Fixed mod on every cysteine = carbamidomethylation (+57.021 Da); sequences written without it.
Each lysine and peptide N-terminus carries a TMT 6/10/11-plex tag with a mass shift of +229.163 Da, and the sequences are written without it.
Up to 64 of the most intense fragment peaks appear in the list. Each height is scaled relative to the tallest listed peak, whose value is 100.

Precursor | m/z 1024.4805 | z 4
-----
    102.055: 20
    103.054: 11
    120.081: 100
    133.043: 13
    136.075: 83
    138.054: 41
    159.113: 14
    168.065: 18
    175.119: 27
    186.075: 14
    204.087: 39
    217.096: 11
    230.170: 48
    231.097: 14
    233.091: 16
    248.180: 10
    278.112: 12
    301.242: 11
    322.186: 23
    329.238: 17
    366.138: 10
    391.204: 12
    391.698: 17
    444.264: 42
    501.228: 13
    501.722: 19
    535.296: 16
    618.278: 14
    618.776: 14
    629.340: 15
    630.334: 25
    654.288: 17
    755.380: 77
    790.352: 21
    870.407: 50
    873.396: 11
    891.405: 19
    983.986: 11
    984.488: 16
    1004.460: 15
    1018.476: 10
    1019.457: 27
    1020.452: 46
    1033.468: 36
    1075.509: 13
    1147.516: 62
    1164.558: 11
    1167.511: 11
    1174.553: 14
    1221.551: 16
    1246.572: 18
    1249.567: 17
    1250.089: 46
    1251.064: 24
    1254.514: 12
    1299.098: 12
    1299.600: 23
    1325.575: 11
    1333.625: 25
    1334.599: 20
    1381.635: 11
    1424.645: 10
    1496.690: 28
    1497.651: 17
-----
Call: VN[Deamidated]GECTEFSAVADKTEEDGVYSVNYDGYNVFR selected as M+1 [90%]
Elemental formula: C173[13C]8H267N41[15N]2O63S
Matched intensity: 65%
Source protein: Lipocalin/cytosolic fatty-acid binding domain-containing protein (A0A3Q2I444)
Position in protein: 86-117
Organism: Equus caballus
Residues the ladder does not order: G3-E4, S9-A10, A12-K14, T15-D18, G27-Y28, N29-V30
Ions assigned:
Imm-E	102.055
Imm-F	120.081
Imm-C(cam)	133.043
Imm-Y	136.075
y1	175.119
whole tag	230.170
int(TE)	231.097
int(NY)	278.112
a1	301.242
y2	322.186
b1	329.238
b2	444.264
y4	535.296
b4	630.334
y6	755.380
b5	790.352
y7	870.407
b6-H2O	873.396
b6	891.405
b14^2	984.488
b7	1020.452
y8	1033.468
y9	1147.516
b8	1167.511
b18^2	1221.551
y10	1246.572
b19^2	1250.089
b20^2	1299.600
b10	1325.575
y11	1333.625
b11	1424.645
y12	1496.690

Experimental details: Sample from Equus caballus. The sample: material: saliva; mixed conditions: acute abdominal disease and healthy horses with pooled internal standard. Protease for the digest: trypsin. Acquisition instrument: Q Exactive Plus.